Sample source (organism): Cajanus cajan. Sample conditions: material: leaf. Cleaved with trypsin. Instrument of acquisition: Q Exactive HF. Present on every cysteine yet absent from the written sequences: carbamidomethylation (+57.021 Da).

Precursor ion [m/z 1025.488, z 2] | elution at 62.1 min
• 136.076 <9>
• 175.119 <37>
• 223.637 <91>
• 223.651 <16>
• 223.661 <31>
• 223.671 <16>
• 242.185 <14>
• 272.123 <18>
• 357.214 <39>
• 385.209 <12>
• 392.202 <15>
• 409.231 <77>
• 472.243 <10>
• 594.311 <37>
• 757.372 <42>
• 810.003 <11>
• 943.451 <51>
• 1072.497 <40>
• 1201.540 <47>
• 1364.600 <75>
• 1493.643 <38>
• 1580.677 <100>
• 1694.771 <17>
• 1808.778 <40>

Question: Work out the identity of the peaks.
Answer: Y immonium = 136.076, y1 = 175.119, b2 = 242.185, b3 = 357.214, y3-NH3 = 392.202, y3 = 409.231, y5 = 594.311, y6 = 757.372, y7 = 943.451, y8 = 1072.497, y9 = 1201.540, y10 = 1364.600, y11 = 1493.643, y12 = 1580.677, y14 = 1808.778

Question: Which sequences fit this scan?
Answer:
* LKDISEYEEWYGQPHR (confidence 0.99)

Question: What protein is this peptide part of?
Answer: Semialdehyde dehydrogenase NAD-binding domain-containing protein (KK1_011930, A0A151TF51), residues 71 to 86.

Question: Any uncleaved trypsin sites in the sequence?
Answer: 1 missed: after K2.

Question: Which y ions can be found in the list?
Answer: y1, y3, y5, y6, y7, y8, y9, y10, y11, y12 and y14.

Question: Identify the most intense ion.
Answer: The m/z 1580.677 peak is y12, meaning the last 12 residues (SEYEEWYGQPHR), charge 1+.